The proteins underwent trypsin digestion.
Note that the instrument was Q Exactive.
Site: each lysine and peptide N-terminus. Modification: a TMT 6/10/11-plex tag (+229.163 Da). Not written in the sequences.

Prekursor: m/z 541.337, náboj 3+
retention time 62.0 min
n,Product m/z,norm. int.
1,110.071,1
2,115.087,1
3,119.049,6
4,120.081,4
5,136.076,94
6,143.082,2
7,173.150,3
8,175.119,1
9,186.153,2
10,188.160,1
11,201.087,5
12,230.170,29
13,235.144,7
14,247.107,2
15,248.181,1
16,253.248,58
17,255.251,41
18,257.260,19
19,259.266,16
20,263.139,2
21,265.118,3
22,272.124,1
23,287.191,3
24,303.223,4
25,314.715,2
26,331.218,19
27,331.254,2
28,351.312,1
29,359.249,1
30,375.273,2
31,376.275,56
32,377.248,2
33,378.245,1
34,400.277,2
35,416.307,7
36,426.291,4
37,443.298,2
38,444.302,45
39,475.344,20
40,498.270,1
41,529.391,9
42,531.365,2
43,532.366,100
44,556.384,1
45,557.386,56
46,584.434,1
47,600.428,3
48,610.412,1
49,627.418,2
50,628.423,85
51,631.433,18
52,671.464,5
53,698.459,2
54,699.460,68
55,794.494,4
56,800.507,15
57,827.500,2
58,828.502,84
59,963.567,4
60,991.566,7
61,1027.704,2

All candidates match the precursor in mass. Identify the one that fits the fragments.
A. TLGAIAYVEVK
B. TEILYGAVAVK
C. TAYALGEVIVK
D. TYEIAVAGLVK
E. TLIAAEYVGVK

E = TLIAAEYVGVK.

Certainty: 0.99
Annotated peaks: [(115.087, "internal-AA-CO"), (136.076, "imm(Y)"), (143.082, "internal-AA"), (201.087, "internal-AE"), (230.170, "tag ion"), (235.144, "internal-YV-CO"), (263.139, "internal-YV"), (272.124, "internal-AAE"), (303.223, "a1"), (331.218, "b1"), (359.249, "y1-NH3"), (376.275, "y1"), (416.307, "a2"), (426.291, "b2-H2O"), (444.302, "b2"), (475.344, "y2"), (529.391, "a3"), (532.366, "y3"), (557.386, "b3"), (600.428, "a4"), (610.412, "b4-H2O"), (628.423, "b4"), (631.433, "y4"), (671.464, "a5"), (699.460, "b5"), (794.494, "y5"), (800.507, "a6"), (828.502, "b6"), (963.567, "a7"), (991.566, "b7")]